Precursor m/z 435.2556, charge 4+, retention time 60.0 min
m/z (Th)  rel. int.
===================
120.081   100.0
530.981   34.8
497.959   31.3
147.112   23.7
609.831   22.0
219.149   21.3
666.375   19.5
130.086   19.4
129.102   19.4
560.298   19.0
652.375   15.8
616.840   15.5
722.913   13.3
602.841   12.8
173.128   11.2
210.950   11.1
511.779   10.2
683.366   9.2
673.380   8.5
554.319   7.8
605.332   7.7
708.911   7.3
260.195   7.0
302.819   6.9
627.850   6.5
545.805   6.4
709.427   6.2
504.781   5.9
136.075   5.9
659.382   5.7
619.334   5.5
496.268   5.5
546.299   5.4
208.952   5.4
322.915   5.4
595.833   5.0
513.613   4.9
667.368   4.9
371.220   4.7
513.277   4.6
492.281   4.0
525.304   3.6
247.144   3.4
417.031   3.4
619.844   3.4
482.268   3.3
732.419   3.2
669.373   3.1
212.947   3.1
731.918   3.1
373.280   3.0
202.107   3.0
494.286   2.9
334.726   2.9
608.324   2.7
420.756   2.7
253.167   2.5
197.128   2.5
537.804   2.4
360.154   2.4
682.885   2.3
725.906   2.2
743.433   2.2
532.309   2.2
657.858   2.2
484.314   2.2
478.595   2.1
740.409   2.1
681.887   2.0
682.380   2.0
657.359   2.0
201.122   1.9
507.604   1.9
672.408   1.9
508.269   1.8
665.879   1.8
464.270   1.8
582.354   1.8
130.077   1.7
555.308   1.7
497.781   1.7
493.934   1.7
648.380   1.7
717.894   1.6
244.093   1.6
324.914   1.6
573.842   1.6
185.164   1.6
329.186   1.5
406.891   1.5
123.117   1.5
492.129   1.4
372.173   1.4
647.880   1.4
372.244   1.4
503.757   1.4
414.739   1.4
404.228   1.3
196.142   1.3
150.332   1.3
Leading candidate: FVLRISRDSYQLLK
How sure: confident
PTMs: none | Cleavages seen: 9 of 13 | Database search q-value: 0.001 | Protein match: Transcription initiation factor TFIID subunit 5 (Taf5, F8VPY2)
Identified fragments:
120.081: imm(F)
129.102: y(1)-H2O
130.086: y(1)-NH3
136.075: imm(Y)
147.112: y(1)
173.128: internal-IS-CO
201.122: internal-IS
219.149: a(2)
247.144: b(2)
260.195: y(2)
373.280: y(3)
484.314: y(4)-NH3
494.286: b(8)++
497.959: y(12)+++
511.779: y(8)++
530.981: y(13)+++
537.804: b(9)++
546.299: y(9)-H2O++
602.841: y(10)-H2O++
619.334: b(10)++
683.366: b(11)++

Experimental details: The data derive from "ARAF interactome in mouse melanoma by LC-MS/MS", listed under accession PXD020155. Sample organism: Mus musculus. Proteins were subjected to digestion with trypsin. Instrument: Q Exactive HF-X; fragmentation: HCD.